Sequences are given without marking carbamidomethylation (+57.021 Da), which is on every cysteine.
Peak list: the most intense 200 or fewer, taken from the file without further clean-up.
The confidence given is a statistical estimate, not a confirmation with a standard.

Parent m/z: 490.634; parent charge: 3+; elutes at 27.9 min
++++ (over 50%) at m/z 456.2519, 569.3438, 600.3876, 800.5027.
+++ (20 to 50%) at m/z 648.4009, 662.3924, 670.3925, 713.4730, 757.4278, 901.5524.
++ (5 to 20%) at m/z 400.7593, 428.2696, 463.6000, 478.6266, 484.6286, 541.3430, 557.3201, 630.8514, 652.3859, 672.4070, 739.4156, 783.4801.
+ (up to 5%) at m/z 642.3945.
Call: RGIEITSLSRPIK
Assignment confidence: firm
Could also be: n/a
Modified residues: none; Molecular formula: C64H116N20O19; Theoretical neutral mass: 1468.8726 Da; Share of listed intensity explained: 89%; Cleavages seen: 7 of 12; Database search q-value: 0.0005; Neutral mass: 1468.880 Da; Order taken from the database: R1-E4, S9-R10, P11-I12
Peak annotations: 400.7593 [y7^2] | 456.2519 [b4] | 484.6286 [p-H2O^3] | 557.3201 [b10^2] | 569.3438 [b5] | 600.3876 [y5] | 642.3945 [a6] | 648.4009 [y12-H2O^2] | 652.3859 [b6-H2O] | 662.3924 [b12^2] | 670.3925 [b6] | 713.4730 [y6] | 739.4156 [b7-H2O] | 757.4278 [b7] | 783.4801 [y7-NH3] | 800.5027 [y7] | 901.5524 [y8]

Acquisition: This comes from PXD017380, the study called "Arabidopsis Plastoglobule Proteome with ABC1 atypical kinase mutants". Sample: Arabidopsis thaliana. The digest was prepared with trypsin. The peptides were measured on Q Exactive.